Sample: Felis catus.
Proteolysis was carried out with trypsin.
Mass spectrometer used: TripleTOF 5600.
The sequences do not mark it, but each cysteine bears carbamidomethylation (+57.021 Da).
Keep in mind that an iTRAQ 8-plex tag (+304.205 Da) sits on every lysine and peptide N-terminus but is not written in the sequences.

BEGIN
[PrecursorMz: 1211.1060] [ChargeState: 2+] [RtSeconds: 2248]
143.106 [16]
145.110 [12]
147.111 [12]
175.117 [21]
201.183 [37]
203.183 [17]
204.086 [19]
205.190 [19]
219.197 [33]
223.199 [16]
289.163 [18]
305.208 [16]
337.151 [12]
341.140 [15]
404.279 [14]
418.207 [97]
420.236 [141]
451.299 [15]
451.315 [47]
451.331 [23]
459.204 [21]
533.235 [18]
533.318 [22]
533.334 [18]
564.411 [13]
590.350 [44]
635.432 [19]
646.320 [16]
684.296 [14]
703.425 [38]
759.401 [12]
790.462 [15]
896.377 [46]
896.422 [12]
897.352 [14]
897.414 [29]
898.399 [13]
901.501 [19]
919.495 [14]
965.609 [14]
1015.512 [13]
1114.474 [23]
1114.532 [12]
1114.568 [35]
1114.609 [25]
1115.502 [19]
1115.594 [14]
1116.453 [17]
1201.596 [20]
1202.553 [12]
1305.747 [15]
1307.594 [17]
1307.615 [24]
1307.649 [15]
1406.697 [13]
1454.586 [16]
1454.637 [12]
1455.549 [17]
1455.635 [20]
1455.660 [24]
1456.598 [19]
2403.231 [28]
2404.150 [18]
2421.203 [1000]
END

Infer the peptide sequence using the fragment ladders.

Charge 2+ and m/z 1211.1060 put the neutral mass of the precursor at 2420.197 Da.

y ions in order from the C-terminus, measured from water plus a proton (19.018):
y1 175.117: +156.099 = R
y(n) 289.163: +114.046 = a gap consistent with N, or G + G
y(n) 418.207: +129.044 = E
y(n) 533.235: +115.028 = D
y(n) 646.320: +113.085 = L/I
y(n) 759.401: +113.081 = L/I
y(n) 1015.512: +256.111 = a gap consistent with Q + Q
y(n) 1114.568: +99.056 = V
Taking the last y ion from MH+ leaves 1306.64 = an open gap

b series (read from the N-terminus; start 1.007, a proton):
b1 420.236: +419.229 = D with the terminal +304.21
b2 533.318: +113.082 = L/I
b3 590.350: +57.032 = G
b4 703.425: +113.075 = L/I
b5 790.462: +87.037 = S
b6 919.495: +129.033 = E
b(n) 1307.615: +388.120 = an open gap
b(n) 1406.697: +99.082 = V

What the steps support is DLGLSE<gap 388.120>V<gap 256.111>LLDE<gap 114.046>R; they leave the rest open. L stands for leucine or isoleucine, which have the same mass.

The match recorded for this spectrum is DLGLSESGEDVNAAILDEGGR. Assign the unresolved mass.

SGED weighs 388.123, for the gap of 388.120.
NAA weighs 256.117, for the gap of 256.111.
GG weighs 114.043, for the gap of 114.046.
Peptide mass: 2420.197 Da (calculated).

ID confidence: 0.99
Ions assigned: {"y1": 175.117, "y3": 289.163, "y4": 418.207, "b1": 420.236, "y5": 533.235, "b2": 533.318, "b3": 590.350, "y6": 646.320, "b4": 703.425, "y7": 759.401, "b5": 790.462, "b6-H2O": 901.501, "b6": 919.495, "y10": 1015.512, "y11": 1114.568, "b10": 1307.615, "b11": 1406.697, "parent": 2421.203}